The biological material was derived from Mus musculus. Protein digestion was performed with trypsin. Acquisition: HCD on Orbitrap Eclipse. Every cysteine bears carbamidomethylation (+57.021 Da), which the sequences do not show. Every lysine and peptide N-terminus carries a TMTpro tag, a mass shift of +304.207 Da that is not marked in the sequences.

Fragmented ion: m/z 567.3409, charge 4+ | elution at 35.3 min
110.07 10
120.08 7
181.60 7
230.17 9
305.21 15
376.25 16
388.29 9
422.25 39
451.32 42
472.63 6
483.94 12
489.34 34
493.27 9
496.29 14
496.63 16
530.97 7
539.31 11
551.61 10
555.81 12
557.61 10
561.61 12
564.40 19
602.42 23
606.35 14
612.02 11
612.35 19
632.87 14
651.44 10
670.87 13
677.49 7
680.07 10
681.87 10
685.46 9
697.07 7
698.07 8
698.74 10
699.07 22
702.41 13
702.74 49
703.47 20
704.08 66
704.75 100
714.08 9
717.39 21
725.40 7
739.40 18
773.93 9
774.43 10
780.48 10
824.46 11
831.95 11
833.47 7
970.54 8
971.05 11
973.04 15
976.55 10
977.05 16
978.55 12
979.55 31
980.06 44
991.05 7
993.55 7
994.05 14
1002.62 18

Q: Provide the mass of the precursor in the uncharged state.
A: In daltons, 2265.334, from (m/z − 1.00728) × 4.

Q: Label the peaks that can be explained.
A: y1 = 451.32; y2 = 564.40; y3 = 651.44; y4 = 780.48; y8²⁺ = 632.87; y8³⁺ = 422.25; b1 = 376.25; b2 = 489.34; b3 = 602.42; b4 = 703.47; b7 = 1002.62; b11³⁺ = 496.29; b12³⁺ = 539.31; y9-NH3²⁺ = 681.87; y10-NH3²⁺ = 717.39; y11-NH3²⁺ = 773.93; y12-NH3²⁺ = 824.46; b4-H2O = 685.46; cleaved tag = 305.21; b11³⁺+i = 496.63; y11-NH3²⁺+i = 774.43

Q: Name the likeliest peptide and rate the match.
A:
1. ALLTLADGRRDESLK, probability 0.99